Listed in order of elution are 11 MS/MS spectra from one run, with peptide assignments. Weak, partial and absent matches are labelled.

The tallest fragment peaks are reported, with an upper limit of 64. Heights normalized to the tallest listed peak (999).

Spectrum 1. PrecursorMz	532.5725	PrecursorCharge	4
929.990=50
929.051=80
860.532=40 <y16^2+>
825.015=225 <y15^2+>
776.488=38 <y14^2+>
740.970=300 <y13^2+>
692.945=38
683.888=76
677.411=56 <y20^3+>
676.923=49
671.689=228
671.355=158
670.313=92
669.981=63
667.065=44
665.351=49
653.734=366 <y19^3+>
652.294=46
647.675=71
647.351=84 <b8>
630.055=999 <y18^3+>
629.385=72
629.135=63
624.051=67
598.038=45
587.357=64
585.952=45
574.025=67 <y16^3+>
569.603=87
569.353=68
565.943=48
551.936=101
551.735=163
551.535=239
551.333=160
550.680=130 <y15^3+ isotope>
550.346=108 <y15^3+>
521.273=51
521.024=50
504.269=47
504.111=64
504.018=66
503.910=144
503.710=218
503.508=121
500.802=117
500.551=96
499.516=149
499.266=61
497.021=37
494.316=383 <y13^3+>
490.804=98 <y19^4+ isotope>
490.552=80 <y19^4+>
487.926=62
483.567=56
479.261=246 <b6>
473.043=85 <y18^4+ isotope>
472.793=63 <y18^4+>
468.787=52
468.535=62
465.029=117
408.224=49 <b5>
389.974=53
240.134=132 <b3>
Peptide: PAAPAAPAPAEKTPVKKKARK (0.90)
PTMs: none
Chemical formula: C96H167N29O25
Monoisotopic mass: 2126.2688 Da
Cleavages seen: 7 of 20
Source protein: Histone H1.4 (H1-4, P10412)
Location: 6-26
Residues whose order the peaks leave open: P4-A5, P9-K21

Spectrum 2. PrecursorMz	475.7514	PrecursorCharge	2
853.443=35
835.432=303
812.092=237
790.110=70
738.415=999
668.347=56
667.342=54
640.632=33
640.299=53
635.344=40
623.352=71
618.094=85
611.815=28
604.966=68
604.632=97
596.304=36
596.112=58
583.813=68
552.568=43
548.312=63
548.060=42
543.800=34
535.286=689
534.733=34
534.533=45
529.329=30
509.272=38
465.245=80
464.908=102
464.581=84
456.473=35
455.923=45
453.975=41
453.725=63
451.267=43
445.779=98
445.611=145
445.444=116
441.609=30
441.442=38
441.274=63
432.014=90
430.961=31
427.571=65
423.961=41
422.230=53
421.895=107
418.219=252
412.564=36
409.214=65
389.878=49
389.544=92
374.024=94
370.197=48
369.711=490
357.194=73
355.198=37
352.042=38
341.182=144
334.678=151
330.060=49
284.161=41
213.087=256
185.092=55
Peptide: none found

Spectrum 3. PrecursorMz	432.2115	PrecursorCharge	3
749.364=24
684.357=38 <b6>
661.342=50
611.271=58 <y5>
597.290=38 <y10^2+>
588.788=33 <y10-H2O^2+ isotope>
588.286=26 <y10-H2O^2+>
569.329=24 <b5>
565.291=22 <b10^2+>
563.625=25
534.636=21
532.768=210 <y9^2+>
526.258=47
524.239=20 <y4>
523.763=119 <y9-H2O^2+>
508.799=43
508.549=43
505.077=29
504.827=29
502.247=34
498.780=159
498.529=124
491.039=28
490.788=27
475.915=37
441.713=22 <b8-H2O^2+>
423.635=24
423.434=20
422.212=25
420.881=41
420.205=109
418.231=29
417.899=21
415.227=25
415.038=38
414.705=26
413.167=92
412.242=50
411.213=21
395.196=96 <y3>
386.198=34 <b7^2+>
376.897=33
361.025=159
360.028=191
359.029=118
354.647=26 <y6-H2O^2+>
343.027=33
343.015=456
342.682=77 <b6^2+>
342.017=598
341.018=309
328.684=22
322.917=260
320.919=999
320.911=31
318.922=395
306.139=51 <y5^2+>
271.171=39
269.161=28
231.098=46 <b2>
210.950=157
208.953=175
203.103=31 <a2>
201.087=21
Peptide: TEKPIDSETKM(ox) (0.99)
PTMs: oxidation on M11
Chemical formula: C53H91N13O22S
Monoisotopic mass: 1293.6122 Da
Cleavages seen: 7 of 10
Source protein: Excitatory amino acid transporter 1 (SLC1A3, P43003)
Location: 532-542
Residues whose order the peaks leave open: K3-I5, T9-K10

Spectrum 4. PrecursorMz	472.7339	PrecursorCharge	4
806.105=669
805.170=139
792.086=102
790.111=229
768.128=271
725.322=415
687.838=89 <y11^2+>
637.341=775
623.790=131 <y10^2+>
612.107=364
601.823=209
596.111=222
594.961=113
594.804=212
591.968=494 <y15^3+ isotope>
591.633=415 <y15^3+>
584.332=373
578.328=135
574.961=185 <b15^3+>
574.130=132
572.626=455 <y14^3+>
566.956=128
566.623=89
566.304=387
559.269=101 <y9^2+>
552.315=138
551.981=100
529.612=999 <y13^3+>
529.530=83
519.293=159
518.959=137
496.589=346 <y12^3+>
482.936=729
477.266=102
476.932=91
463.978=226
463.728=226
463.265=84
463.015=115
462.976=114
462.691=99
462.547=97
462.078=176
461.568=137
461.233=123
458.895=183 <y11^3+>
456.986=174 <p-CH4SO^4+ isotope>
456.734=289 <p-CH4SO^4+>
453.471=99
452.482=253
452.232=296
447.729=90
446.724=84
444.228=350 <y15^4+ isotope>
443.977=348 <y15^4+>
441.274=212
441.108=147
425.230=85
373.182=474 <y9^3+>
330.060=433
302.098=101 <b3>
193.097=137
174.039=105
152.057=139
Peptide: DGEVIKESKQEHKDVM(ox) (0.95)
PTMs: oxidation on M16
Chemical formula: C78H130N22O30S
Monoisotopic mass: 1886.9044 Da
Cleavages seen: 8 of 15
Source protein: Glial fibrillary acidic protein (GFAP, P14136)
Location: 417-432
Residues whose order the peaks leave open: S8-V15

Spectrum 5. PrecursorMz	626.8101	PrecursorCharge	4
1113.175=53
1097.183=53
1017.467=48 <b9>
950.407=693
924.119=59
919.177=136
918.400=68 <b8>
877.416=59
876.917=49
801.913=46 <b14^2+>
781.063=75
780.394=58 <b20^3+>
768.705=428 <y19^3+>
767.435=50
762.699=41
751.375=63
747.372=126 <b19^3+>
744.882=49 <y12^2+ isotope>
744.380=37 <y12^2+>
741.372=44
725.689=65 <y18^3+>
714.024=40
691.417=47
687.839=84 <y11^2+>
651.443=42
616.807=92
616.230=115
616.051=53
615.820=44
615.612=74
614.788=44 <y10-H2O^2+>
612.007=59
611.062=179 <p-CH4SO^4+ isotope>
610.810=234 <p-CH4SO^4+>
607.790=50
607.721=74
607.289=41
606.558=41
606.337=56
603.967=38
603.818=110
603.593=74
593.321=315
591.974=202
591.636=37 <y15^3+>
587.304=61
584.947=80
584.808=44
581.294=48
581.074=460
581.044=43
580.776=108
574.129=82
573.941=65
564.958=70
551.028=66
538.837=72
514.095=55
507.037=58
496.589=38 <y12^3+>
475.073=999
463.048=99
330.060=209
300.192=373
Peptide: TVEMRDGEVIKESKQEHKDVM(ox) (0.85)
PTMs: oxidation on M21
Chemical formula: C103H174N30O38S2
Monoisotopic mass: 2503.2047 Da
Cleavages seen: 9 of 20
Source protein: Glial fibrillary acidic protein (GFAP, P14136)
Location: 412-432
Residues whose order the peaks leave open: T1-V2, M4-D6, G7-E8, K11-K14, Q15-D19

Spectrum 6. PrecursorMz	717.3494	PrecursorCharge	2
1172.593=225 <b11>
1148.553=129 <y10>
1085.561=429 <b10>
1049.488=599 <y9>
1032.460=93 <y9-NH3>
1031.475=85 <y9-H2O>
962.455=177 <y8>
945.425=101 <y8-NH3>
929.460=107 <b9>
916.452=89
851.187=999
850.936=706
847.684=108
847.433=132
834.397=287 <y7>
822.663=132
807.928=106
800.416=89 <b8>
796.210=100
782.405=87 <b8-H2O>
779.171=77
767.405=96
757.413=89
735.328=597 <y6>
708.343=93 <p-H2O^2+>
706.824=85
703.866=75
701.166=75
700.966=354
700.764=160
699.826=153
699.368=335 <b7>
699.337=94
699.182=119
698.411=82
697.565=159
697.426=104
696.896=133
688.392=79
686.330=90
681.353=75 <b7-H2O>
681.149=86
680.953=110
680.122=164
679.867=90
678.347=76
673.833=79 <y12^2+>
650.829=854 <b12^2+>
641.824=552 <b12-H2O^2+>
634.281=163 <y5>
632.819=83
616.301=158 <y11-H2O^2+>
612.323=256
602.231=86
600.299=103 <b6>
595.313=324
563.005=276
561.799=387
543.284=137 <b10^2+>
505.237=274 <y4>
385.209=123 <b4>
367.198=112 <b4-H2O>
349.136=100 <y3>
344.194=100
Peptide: SPTVSQVTERSQD (0.99)
PTMs: none
Chemical formula: C57H96N18O25
Monoisotopic mass: 1432.6794 Da
Cleavages seen: 11 of 12
Source protein: Ankyrin-1 (ANK1, P16157)
Location: 1686-1698
Residues whose order the peaks leave open: P2-T3

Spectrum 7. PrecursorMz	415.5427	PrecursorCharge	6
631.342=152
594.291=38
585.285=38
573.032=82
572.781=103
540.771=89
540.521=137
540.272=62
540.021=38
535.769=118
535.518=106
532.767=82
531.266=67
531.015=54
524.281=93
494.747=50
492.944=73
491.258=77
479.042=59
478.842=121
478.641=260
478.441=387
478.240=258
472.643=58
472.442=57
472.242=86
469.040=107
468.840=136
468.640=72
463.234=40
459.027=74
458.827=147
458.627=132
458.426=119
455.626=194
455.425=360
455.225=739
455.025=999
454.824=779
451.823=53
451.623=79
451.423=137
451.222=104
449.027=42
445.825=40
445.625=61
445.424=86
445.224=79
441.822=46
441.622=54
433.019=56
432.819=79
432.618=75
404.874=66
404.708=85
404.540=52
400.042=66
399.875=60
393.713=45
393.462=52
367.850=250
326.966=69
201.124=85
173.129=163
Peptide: no peptide assigned

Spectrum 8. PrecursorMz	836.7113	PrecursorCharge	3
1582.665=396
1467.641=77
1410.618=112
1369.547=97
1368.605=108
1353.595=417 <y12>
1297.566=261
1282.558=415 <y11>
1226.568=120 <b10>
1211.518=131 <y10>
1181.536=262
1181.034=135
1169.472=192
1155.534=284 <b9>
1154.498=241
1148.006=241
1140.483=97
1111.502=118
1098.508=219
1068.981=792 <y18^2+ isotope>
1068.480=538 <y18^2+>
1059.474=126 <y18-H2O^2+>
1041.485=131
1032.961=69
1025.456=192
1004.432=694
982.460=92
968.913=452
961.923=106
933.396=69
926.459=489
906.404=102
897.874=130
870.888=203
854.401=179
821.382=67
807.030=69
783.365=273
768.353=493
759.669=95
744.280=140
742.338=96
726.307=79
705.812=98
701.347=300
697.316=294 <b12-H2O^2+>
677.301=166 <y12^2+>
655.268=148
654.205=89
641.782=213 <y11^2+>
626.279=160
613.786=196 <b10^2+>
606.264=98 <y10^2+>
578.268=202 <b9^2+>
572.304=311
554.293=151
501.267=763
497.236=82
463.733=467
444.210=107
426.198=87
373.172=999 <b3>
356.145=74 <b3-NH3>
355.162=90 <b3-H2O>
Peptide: DKEEEQPLWAANENSVQM(ox)MRS (0.55) / DKEEEQPLWAANENSVQMM(ox)RS (0.35)
Source protein: Centrosomal protein of 97 kDa (CEP97, Q8IW35)
Location: 449-469

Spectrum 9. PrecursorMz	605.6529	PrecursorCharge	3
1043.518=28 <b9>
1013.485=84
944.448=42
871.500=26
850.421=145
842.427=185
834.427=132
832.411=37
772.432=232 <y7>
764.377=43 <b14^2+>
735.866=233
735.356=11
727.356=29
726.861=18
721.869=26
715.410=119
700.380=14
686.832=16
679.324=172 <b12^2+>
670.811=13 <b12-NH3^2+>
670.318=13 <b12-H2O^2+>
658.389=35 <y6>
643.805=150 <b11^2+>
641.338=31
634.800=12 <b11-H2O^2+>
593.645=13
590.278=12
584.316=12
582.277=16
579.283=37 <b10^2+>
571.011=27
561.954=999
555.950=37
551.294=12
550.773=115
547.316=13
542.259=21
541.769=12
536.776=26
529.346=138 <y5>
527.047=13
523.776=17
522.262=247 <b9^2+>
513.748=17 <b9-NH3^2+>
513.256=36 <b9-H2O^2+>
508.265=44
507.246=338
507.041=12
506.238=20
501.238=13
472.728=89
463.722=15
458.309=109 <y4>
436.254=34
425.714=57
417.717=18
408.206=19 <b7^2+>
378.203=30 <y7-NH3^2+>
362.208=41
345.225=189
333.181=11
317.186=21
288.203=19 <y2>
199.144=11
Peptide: EDMIRLGDLNEAGILR (0.90)
PTMs: none
Chemical formula: C76H131N23O26S
Monoisotopic mass: 1813.9356 Da
Cleavages seen: 6 of 15
Source protein: Unconventional myosin-VIIa (MYO7A, Q13402)
Location: 68-83
Residues whose order the peaks leave open: E1-G7, D8-L9, G13-I14, L15-R16

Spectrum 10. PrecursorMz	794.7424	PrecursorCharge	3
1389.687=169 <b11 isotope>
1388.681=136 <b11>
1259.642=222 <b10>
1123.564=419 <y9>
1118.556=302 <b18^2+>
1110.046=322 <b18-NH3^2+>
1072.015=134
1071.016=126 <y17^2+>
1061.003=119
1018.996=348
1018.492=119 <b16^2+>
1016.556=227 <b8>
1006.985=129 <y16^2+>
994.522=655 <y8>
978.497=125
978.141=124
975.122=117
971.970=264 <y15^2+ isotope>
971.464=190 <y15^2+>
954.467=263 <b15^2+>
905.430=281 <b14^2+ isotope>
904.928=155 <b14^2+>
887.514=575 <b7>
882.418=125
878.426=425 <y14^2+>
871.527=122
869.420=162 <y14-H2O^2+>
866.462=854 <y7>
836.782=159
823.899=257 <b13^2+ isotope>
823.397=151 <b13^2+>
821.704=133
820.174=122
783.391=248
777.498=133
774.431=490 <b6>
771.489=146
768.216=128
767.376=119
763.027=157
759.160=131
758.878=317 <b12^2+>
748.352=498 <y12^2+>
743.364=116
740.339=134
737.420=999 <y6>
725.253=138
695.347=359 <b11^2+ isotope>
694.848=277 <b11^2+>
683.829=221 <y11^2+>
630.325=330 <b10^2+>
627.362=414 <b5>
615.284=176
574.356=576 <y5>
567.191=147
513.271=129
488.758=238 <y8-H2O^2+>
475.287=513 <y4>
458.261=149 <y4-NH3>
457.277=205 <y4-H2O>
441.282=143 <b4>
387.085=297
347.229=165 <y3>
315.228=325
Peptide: LKQAWFIENEEQEYVQTVK (0.99)
PTMs: none
Chemical formula: C109H164N26O34
Monoisotopic mass: 2381.1903 Da
Cleavages seen: 15 of 18
Source protein: Annexin A1 (ANXA1, P04083)
Location: 8-26
Residues whose order the peaks leave open: L1-K2, N9-E10, T17-V18

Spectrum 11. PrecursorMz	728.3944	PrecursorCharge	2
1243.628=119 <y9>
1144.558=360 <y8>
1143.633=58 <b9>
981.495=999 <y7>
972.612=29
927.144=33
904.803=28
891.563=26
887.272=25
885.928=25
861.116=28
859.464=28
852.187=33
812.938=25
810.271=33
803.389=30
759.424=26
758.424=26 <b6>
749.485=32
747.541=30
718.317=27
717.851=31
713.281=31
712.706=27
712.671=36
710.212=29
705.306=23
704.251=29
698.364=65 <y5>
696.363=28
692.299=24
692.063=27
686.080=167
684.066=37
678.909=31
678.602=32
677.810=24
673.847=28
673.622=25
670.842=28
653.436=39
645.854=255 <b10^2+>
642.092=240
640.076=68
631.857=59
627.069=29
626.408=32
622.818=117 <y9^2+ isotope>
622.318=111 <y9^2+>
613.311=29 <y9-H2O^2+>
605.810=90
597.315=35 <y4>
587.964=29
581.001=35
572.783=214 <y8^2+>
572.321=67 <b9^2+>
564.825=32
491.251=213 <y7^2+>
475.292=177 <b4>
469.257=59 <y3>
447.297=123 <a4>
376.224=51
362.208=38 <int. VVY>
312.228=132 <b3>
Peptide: LVVYPWTQRFF (0.90)
PTMs: none
Chemical formula: C74H102N16O15
Monoisotopic mass: 1454.7711 Da
Cleavages seen: 8 of 10
Residues whose order the peaks leave open: L1-V2, P5-W6

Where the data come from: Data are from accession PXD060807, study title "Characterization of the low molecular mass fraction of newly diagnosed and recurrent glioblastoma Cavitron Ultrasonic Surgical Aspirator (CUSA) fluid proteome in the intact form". Sample: Homo sapiens. CUSA fluid centrifuged and pooled; 50 µg protein diluted in 0.1% formic acid and filtered through a 10 kDa FASP device; filtrate lyophilized and analysed undigested by nanoLC C18, Orbitrap Elite positive ESI, top-20 CID DDA. The sample: material: CUSA fluid from tumor core; clinical group: newly diagnosed glioblastoma; extract: <10 kDa filtrate, intact peptides (FASP); pooling: pooled across patients. The peptides were not produced by a protease digestion step. These spectra were measured on LTQ Orbitrap Elite.